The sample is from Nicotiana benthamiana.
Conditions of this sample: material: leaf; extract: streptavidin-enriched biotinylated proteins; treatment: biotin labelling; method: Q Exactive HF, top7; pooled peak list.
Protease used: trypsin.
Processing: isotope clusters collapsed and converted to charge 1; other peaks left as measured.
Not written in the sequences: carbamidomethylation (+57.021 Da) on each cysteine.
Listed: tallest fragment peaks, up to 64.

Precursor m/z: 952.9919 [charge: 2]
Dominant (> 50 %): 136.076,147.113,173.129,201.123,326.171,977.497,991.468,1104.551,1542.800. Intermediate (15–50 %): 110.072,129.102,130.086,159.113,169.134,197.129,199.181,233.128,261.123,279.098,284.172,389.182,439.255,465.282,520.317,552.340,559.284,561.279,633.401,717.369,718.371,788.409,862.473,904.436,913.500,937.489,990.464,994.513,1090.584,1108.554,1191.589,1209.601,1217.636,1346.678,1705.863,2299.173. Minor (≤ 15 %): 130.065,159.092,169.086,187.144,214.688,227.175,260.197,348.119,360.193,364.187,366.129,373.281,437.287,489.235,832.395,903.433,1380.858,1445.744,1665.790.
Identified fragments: 147.113 y1 +K, 284.172 y2 +H, 561.279 y4 +NY, 717.369 y6 +GV, 832.395 y7 +D, 903.433 y8 +A, 990.464 y9 +S, 201.123 b2 +TV, 364.187 b3 +Y, 129.102 y1-H2O, 130.086 y1-NH3, 173.129 a2, 326.171 PVE internal, 360.193 VYP internal, 439.255 PVEL internal, 489.235 YPVE internal, 552.340 PVELL internal, 110.072 imm H, 136.076 imm Y
Candidates:
1) TVYPVELLSADGVNYHK - confident, 99%
PTMs: none | Bond coverage: 9 of 16 | Residues whose order the peaks leave open: T1-V2, P4-L8, G12-V13, N14-Y15